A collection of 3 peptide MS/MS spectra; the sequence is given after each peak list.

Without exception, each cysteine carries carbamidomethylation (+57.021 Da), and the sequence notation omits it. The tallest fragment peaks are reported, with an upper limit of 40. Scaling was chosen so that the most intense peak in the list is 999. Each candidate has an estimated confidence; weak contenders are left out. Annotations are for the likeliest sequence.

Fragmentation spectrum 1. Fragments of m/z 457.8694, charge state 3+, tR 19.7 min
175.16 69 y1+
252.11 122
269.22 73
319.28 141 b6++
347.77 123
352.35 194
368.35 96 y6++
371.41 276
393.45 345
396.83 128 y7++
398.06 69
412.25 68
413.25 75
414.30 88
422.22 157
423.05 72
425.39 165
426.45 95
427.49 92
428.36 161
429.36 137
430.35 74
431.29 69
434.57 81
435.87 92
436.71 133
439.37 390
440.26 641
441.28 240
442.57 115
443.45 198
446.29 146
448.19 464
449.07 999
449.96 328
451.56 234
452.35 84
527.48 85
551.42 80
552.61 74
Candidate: DPYGFGDSRDSR 0.90
Backbone bonds with an ion: 3 of 11 | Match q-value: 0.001 | Order not shown by the fragments: D1-F5, D7-S11

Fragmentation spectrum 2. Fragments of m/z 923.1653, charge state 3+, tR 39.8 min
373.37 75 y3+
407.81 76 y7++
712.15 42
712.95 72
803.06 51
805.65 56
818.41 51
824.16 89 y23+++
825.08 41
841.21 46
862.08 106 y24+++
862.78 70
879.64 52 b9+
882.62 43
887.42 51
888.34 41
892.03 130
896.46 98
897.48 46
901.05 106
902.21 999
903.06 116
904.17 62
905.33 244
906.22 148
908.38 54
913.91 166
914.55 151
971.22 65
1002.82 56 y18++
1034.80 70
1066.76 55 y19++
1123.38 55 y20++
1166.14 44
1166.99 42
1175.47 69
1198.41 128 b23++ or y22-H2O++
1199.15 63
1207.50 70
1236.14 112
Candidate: ALLGPALKDAM[+15.9949]LELNASNDRGIDVVR 0.90
Backbone bonds with an ion: 8 of 25 | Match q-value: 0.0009 | Order not shown by the fragments: A1-L2, G4-A6, A10-D19, R20-D23, V24-R26

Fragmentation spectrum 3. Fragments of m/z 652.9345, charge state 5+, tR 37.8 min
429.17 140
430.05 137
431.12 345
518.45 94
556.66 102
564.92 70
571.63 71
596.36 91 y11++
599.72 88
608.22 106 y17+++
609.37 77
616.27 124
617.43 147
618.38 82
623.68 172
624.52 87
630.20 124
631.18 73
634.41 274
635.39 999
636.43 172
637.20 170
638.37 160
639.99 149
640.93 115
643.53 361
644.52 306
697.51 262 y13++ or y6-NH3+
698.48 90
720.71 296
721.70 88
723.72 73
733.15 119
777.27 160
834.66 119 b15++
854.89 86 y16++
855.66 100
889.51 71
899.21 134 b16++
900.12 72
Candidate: SDGKPCPPFKIVILDEADSM[+15.9949]TSAAQAALRR 0.90
Backbone bonds with an ion: 5 of 29 | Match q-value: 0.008 | Order not shown by the fragments: S1-I13, A17-S19, M20-R30

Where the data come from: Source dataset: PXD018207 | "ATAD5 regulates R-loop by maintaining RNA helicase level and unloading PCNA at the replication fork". Derived from Homo sapiens. Enzyme: trypsin. Fragmentation by CID; spectra measured on Orbitrap Fusion Lumos. MS2 resolution: low (0.5 m/z tolerance).